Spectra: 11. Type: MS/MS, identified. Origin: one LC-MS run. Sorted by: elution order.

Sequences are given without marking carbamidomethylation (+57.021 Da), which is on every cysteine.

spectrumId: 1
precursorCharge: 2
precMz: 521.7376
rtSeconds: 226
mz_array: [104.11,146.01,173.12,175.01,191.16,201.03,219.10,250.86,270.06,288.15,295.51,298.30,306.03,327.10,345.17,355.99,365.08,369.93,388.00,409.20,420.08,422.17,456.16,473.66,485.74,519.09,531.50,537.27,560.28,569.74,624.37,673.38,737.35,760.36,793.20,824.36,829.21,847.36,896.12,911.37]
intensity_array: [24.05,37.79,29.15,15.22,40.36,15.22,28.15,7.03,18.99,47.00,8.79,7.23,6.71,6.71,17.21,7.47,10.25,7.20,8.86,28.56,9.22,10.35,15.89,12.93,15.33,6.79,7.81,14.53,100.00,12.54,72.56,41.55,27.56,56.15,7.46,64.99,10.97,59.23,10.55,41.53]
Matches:
* MSSLSQSM[+15.9949]R	99%
Calculated mass: 1041.4583 Da
Precursor error: +2.2 ppm
Share of listed intensity explained: 44%
Precursor neutral mass: 1041.461 Da
Order taken from the database: S7-M8
What each peak is: 175.01 is y1 | 409.20 is y3 | 537.27 is y4 | 624.37 is y5 | 737.35 is y6 | 824.36 is y7 | 911.37 is y8 | 456.16 is y8(2+) | 219.10 is b2 | 306.03 is b3 | 519.09 is y4-18 | 201.03 is b2-18 | 288.15 is b3-18 | 191.16 is a2

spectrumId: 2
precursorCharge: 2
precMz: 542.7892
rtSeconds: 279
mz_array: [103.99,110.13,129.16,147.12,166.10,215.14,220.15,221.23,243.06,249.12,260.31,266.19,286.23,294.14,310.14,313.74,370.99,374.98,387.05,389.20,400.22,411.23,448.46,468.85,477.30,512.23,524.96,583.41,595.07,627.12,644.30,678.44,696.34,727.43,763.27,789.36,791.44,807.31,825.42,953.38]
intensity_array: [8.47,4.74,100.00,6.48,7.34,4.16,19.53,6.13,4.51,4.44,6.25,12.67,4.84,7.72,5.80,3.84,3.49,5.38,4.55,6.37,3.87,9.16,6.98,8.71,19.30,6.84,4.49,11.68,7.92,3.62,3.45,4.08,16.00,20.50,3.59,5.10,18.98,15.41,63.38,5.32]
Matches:
* MKELATTYK	99%
Calculated mass: 1083.5634 Da
Precursor error: +0.4 ppm
Share of listed intensity explained: 56%
Precursor neutral mass: 1083.564 Da
Order taken from the database: none
What each peak is: 147.12 is y1 | 310.14 is y2 | 411.23 is y3 | 512.23 is y4 | 583.41 is y5 | 696.34 is y6 | 825.42 is y7 | 953.38 is y8 | 477.30 is y8(2+) | 389.20 is b3 | 129.16 is y1-18 | 678.44 is y6-18 | 243.06 is b2-17

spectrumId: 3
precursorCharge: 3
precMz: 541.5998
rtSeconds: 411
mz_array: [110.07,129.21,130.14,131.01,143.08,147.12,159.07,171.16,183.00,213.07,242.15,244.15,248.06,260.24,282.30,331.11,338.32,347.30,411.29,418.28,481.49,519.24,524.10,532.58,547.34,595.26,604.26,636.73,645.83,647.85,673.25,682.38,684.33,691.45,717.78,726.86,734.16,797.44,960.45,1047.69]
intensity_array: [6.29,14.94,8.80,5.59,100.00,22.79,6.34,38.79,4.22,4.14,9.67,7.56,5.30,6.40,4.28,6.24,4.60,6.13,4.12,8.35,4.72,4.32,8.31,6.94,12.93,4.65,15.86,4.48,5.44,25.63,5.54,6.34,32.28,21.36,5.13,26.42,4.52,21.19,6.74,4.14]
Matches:
* AVASSCSYLHEASLK	99%
Calculated mass: 1621.7770 Da
Precursor error: +0.3 ppm
Share of listed intensity explained: 77%
Precursor neutral mass: 1621.778 Da
Order taken from the database: A1-V2
What each peak is: 147.12 is y1 | 260.24 is y2 | 347.30 is y3 | 418.28 is y4 | 547.34 is y5 | 684.33 is y6 | 797.44 is y7 | 960.45 is y8 | 1047.69 is y9 | 524.10 is y9(2+) | 604.26 is y10(2+) | 647.85 is y11(2+) | 691.45 is y12(2+) | 726.86 is y13(2+) | 171.16 is b2 | 242.15 is b3 | 129.21 is y1-18 | 143.08 is a2 | 110.07 is H immonium

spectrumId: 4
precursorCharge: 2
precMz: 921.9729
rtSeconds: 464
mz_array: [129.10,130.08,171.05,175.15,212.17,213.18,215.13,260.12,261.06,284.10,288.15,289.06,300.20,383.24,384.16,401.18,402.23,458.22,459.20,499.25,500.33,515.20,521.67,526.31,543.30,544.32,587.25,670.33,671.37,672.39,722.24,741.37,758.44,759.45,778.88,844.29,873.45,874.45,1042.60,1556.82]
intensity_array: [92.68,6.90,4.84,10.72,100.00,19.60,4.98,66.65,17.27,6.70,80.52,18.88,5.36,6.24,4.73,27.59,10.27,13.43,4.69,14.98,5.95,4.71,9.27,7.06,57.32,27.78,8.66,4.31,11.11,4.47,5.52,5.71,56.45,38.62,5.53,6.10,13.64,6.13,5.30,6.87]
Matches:
* QLSEEPSPRSSPM[+15.9949]LLR	90%
Calculated mass: 1841.9305 Da
Precursor error: +0.4 ppm
Share of listed intensity explained: 20%
Precursor neutral mass: 1841.931 Da
Order taken from the database: Q1-E4, P6-M13
What each peak is: 175.15 is y1 | 288.15 is y2 | 401.18 is y3 | 458.22 is b4 | 587.25 is b5 | 383.24 is y3-18 | 402.23 is y3 13C | 459.20 is b4 13C

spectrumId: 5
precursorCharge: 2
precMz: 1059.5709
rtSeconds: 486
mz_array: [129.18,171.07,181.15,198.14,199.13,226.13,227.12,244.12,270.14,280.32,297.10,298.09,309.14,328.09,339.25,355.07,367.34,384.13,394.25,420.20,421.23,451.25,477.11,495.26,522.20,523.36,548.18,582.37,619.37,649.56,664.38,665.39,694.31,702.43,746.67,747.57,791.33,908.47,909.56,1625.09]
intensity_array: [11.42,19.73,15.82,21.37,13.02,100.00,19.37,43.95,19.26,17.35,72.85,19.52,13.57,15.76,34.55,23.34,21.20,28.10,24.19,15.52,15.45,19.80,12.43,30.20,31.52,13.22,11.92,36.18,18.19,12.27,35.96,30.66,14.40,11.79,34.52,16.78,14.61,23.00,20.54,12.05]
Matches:
* TPAPQPQAPPPQPTQPLQPK	90%
Calculated mass: 2117.1269 Da
Precursor error: +0.1 ppm
Share of listed intensity explained: 46%
Precursor neutral mass: 2117.127 Da
Order taken from the database: T1-P2, P6-A8, P9-Q12, P13-Q15, P16-Q18, P19-K20
What each peak is: 244.12 is y2 | 582.37 is y5 | 908.47 is y8 | 664.38 is y12(2+) | 199.13 is b2 | 270.14 is b3 | 367.34 is b4 | 495.26 is b5 | 791.33 is b8 | 129.18 is y1-18 | 226.13 is y2-18 | 181.15 is b2-18 | 477.11 is b5-18 | 702.43 is b7-18 | 171.07 is a2 | 339.25 is a4

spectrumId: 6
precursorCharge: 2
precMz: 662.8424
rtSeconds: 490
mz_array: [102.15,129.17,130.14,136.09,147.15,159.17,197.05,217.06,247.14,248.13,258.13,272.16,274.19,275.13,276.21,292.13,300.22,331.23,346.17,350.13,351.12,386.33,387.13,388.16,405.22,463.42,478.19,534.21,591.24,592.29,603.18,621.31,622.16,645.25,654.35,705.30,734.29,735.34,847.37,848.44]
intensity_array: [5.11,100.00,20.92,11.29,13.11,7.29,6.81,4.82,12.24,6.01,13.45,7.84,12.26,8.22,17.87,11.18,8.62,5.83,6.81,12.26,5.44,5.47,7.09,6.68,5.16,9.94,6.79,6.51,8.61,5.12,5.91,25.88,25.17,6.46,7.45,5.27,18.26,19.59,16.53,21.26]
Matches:
* KYWLISEEEK	99%
Calculated mass: 1323.6711 Da
Precursor error: -0.6 ppm
Share of listed intensity explained: 56%
Precursor neutral mass: 1323.670 Da
Order taken from the database: K1-Y2
What each peak is: 147.15 is y1 | 276.21 is y2 | 405.22 is y3 | 534.21 is y4 | 621.31 is y5 | 734.29 is y6 | 847.37 is y7 | 292.13 is b2 | 478.19 is b3 | 591.24 is b4 | 129.17 is y1-18 | 258.13 is y2-18 | 387.13 is y3-18 | 603.18 is y5-18 | 274.19 is b2-18 | 136.09 is Y immonium | 159.17 is W immonium

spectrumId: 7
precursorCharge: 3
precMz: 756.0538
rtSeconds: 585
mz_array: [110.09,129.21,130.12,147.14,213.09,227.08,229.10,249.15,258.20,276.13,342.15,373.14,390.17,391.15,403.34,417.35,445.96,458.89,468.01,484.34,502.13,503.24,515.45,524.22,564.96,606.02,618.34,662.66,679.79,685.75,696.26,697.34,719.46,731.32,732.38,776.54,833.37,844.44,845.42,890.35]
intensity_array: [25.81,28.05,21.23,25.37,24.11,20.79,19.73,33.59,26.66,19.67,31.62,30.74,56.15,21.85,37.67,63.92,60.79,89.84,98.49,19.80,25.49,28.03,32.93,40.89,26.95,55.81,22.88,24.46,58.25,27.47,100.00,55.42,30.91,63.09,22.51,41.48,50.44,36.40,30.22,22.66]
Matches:
* DILEQDLDIVGPEDQATPIGK	90%
Calculated mass: 2265.1376 Da
Precursor error: +0.9 ppm
Share of listed intensity explained: 18%
Precursor neutral mass: 2265.140 Da
Order taken from the database: D1-I2, E4-D8, I9-E13, D14-A16, T17-G20
What each peak is: 147.14 is y1 | 515.45 is y5 | 258.20 is y5(2+) | 662.66 is y13(2+) | 229.10 is b2 | 342.15 is b3 | 719.46 is b13(2+) | 129.21 is y1-18 | 606.02 is y12(2+) or b11(2+)

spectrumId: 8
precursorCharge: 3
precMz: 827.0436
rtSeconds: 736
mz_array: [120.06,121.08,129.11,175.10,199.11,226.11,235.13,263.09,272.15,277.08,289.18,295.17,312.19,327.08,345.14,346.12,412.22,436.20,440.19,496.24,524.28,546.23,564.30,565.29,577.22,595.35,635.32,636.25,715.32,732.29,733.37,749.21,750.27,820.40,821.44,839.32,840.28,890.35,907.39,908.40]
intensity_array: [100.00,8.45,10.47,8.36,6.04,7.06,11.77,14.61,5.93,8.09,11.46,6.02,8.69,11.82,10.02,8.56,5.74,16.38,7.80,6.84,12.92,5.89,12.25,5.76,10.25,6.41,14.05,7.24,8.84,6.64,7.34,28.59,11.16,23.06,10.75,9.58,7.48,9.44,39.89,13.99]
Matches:
* ENTIKFEGDFDFESANAQFNR	99%
Calculated mass: 2478.1088 Da
Precursor error: +0.1 ppm
Share of listed intensity explained: 71%
Precursor neutral mass: 2478.109 Da
Order taken from the database: E1-T3, I4-F6, E7-E13
What each peak is: 175.10 is y1 | 289.18 is y2 | 436.20 is y3 | 564.30 is y4 | 635.32 is y5 | 749.21 is y6 | 820.40 is y7 | 907.39 is y8 | 345.14 is b3 | 733.37 is b6 | 272.15 is y2-17 | 546.23 is y4-18 | 732.29 is y6-17 | 890.35 is y8-17 | 226.11 is b2-18 | 327.08 is b3-18 | 440.19 is b4-18 | 120.06 is F immonium | 565.29 is y4 13C | 636.25 is y5 13C | 750.27 is y6 13C | 821.44 is y7 13C | 908.40 is y8 13C

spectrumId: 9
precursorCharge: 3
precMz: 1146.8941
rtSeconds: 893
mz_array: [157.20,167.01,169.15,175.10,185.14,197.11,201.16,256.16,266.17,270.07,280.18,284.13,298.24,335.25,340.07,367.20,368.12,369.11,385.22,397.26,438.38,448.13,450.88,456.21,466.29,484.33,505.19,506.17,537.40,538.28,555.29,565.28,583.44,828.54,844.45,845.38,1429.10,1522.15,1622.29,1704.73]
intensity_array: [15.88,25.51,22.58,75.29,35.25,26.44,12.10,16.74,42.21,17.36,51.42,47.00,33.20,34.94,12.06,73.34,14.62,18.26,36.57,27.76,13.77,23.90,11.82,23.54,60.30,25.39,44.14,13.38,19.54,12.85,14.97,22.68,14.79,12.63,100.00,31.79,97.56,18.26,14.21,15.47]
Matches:
* VPSLSVPWLQDRIEDSGENLETEPLESQDR	90%
Calculated mass: 3437.6587 Da
Precursor error: +0.5 ppm
Share of listed intensity explained: 59%
Precursor neutral mass: 3437.660 Da
Order taken from the database: V1-P2, P7-E23, P24-E26, S27-D29
What each peak is: 175.10 is y1 | 505.19 is y4 | 844.45 is y7 | 1429.10 is y24(2+) | 1522.15 is y26(2+) | 197.11 is b2 | 284.13 is b3 | 397.26 is b4 | 484.33 is b5 | 583.44 is b6 | 266.17 is b3-18 | 466.29 is b5-18 | 565.28 is b6-18 | 169.15 is a2 | 256.16 is a3 | 456.21 is a5 | 555.29 is a6 | 506.17 is y4 13C | 845.38 is y7 13C

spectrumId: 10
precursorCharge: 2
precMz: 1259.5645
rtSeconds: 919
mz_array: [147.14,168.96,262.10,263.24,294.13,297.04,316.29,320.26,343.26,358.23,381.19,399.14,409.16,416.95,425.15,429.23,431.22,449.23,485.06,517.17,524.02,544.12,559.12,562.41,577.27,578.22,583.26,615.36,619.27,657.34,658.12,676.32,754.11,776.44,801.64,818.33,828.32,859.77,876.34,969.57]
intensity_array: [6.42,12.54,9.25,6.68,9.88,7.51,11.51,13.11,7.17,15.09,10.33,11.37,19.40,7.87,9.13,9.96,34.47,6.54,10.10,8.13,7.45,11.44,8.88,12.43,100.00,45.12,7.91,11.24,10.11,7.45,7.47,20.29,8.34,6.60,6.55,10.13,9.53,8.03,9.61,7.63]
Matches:
* ETVSYCLIDDECPLM[+15.9949]VPAFDK	90%
Calculated mass: 2517.1114 Da
Precursor error: +1.2 ppm
Share of listed intensity explained: 44%
Precursor neutral mass: 2517.114 Da
Order taken from the database: E1-S4, Y5-M15, P17-A18
What each peak is: 147.14 is y1 | 262.10 is y2 | 409.16 is y3 | 577.27 is y5 | 676.32 is y6 | 416.95 is b4 | 658.12 is y6-18 | 399.14 is b4-18 | 562.41 is b5-18 | 578.22 is y5 13C

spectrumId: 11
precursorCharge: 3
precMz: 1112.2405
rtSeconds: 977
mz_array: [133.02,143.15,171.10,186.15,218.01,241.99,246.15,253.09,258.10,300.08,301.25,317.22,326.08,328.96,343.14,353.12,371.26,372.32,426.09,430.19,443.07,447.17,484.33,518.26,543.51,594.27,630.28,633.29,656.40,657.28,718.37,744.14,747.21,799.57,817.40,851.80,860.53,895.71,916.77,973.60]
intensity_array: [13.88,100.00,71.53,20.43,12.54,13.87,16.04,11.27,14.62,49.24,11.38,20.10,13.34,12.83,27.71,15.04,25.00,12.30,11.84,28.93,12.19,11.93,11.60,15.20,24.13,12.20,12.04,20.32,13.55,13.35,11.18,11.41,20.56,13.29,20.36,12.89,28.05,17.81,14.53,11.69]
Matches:
* GIEACTNAADALLQCMNVALRPGHDLLLAVK	90%
Calculated mass: 3333.6996 Da
Precursor error: +0.0 ppm
Share of listed intensity explained: 56%
Precursor neutral mass: 3333.700 Da
Order taken from the database: G1-I2, C5-A8, A9-M16, N17-D25, V30-K31
What each peak is: 246.15 is y2 | 317.22 is y3 | 430.19 is y4 | 543.51 is y5 | 656.40 is y6 | 328.96 is y6(2+) | 171.10 is b2 | 300.08 is b3 | 371.26 is b4 | 817.40 is b8 | 860.53 is b16(2+) | 353.12 is b4-18 | 143.15 is a2 | 343.14 is a4

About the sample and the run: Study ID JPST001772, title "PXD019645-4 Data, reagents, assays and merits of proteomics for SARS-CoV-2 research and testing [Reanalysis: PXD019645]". Peptides were generated by digestion with trypsin. The mass spectrometer was Orbitrap Fusion Lumos. Expect fragment mass errors of up to 0.5 m/z.